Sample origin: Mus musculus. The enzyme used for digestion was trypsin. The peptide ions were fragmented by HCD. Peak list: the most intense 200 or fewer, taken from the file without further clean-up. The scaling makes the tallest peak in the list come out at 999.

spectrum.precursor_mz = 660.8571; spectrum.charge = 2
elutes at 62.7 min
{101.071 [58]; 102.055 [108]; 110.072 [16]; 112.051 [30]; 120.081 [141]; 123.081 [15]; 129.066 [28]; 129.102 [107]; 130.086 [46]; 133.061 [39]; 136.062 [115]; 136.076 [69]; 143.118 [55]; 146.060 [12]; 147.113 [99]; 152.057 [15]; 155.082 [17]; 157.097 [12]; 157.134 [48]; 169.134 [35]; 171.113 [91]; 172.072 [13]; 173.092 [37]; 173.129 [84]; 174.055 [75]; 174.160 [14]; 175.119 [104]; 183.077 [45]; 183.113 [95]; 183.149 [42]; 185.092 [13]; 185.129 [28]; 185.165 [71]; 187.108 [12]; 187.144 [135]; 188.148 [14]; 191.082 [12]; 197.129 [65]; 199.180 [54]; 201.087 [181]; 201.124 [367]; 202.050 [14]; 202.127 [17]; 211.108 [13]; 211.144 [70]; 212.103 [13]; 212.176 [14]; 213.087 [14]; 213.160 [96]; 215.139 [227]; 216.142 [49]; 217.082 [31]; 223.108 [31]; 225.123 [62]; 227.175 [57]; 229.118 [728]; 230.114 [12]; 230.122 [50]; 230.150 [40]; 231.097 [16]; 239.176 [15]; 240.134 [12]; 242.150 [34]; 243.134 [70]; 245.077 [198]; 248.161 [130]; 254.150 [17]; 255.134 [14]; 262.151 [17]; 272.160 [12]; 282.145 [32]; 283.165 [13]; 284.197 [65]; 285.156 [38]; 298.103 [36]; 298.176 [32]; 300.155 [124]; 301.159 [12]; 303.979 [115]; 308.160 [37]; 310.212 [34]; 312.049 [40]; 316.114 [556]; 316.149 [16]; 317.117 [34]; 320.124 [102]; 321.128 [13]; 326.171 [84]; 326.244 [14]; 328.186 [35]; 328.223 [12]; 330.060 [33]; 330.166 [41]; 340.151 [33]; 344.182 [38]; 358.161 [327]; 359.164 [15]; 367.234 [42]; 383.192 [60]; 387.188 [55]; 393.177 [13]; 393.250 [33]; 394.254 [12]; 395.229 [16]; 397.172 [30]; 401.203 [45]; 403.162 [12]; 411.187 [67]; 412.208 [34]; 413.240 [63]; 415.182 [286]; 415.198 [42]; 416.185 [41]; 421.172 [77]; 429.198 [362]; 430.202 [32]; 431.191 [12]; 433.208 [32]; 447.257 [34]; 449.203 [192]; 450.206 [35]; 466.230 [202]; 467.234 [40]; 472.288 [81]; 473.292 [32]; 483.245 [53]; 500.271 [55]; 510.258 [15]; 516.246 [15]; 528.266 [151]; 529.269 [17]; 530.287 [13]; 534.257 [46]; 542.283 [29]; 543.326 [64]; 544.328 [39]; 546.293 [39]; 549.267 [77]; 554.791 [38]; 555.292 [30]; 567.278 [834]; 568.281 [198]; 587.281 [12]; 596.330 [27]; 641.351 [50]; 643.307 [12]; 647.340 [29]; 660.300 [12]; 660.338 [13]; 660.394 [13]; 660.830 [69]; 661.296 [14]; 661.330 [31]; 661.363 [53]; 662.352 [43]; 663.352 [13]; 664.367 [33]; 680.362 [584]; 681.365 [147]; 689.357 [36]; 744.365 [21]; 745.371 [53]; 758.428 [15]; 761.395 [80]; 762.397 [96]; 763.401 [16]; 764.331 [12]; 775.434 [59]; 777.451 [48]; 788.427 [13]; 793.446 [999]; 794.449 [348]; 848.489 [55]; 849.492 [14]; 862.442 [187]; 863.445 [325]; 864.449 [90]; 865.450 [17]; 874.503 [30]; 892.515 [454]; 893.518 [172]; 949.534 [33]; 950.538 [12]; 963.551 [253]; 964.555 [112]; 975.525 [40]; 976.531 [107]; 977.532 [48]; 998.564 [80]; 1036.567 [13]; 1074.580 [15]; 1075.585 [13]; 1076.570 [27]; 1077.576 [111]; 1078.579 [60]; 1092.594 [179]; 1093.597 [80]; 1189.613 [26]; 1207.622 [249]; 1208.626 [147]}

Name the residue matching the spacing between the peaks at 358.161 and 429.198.
The step is 71.037; alanine (A) has residue mass 71.037 and matches it.

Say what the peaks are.
147.113 = y1, 248.161 = y2, 466.230 = y3, 567.278 = y4, 680.362 = y5, 793.446 = y6, 892.515 = y7, 963.551 = y8, 1092.594 = y9, 1207.622 = y10, 229.118 = b2, 358.161 = b3, 429.198 = b4, 528.266 = b5, 641.351 = b6, 129.102 = y1-H2O, 130.086 = y1-NH3, 230.150 = y2-H2O, 449.203 = y3-NH3, 549.267 = y4-H2O, 775.434 = y6-H2O, 874.503 = y7-H2O, 1074.580 = y9-H2O, 1189.613 = y10-H2O, 211.108 = b2-H2O, 340.151 = b3-H2O, 411.187 = b4-H2O, 510.258 = b5-H2O, 201.124 = a2, 330.166 = a3, 401.203 = a4, 500.271 = a5, 143.118 = int(AV-CO), 171.113 = int(AV), 173.092 = int(EA-CO), 183.077 = int(EA-H2O), 185.165 = int(VL-CO), 187.144 = int(IT-CO), 197.129 = int(IT-H2O), 199.180 = int(LI-CO), 201.087 = int(EA), 213.160 = int(VL), 215.139 = int(IT), 217.082 = int(DE-CO), 227.175 = int(LI), 245.077 = int(DE), 282.145 = int(EAV-H2O), 284.197 = int(AVL), 298.103 = int(DEA-H2O), 300.155 = int(EAV), 310.212 = int(LIT-H2O), 316.114 = int(DEA), 320.124 = int(TW[+31.9898]), 326.244 = int(VLI), 328.223 = int(LIT), 403.162 = int(TW[+31.9898]T-H2O), 413.240 = int(EAVL), 415.182 = int(DEAV), 415.198 = int(ITW[+31.9898]-H2O), 421.172 = int(TW[+31.9898]T), 433.208 = int(ITW[+31.9898]), 534.257 = int(ITW[+31.9898]T), 546.293 = int(LITW[+31.9898]), 102.055 = imm(E), 188.148 = int(IT-CO) 13C, 202.127 = a2 13C, 216.142 = int(IT) 13C, 230.122 = b2 13C, 301.159 = int(EAV) 13C, 317.117 = int(DEA) 13C, 321.128 = int(TW[+31.9898]) 13C, 359.164 = b3 13C, 416.185 = int(DEAV) 13C, 430.202 = b4 13C, 450.206 = y3-NH3 13C, 467.234 = y3 13C, 529.269 = b5 13C, 568.281 = y4 13C, 681.365 = y5 13C, 794.449 = y6 13C, 893.518 = y7 13C, 964.555 = y8 13C, 1075.585 = y9-H2O 13C, 1093.597 = y9 13C, 1208.626 = y10 13C

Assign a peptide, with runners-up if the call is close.
IDEAVLITW[+31.9898]TK
Match confidence: strong, 90%
Other candidates: -

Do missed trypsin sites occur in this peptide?
No site was missed.